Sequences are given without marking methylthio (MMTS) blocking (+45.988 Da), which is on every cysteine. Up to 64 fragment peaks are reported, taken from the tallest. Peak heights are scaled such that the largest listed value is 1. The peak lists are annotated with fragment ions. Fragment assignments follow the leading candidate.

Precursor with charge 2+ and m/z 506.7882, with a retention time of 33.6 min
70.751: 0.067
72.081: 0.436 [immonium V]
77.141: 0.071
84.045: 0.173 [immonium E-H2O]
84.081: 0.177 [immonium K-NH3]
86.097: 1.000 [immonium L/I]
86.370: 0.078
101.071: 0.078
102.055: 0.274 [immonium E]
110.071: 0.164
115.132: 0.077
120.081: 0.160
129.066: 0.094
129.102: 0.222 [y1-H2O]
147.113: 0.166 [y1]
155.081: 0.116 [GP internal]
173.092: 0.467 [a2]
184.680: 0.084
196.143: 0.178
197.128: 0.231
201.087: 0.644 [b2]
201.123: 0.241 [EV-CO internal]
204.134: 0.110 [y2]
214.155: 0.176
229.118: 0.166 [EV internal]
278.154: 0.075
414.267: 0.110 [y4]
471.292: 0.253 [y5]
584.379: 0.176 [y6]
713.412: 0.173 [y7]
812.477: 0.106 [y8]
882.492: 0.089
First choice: AEVEIGPLGK
Posterior probability: 0.99
Modified residues: none
Molecular formula: C45H77N11O15
Precursor error: +1.8 ppm
Cleavages seen: 7 of 9
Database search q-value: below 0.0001

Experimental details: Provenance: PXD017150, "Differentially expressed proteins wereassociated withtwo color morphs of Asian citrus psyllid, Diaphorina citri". The sample under study is from Diaphorina citri. The digesting enzyme was trypsin. These spectra were measured on Q Exactive.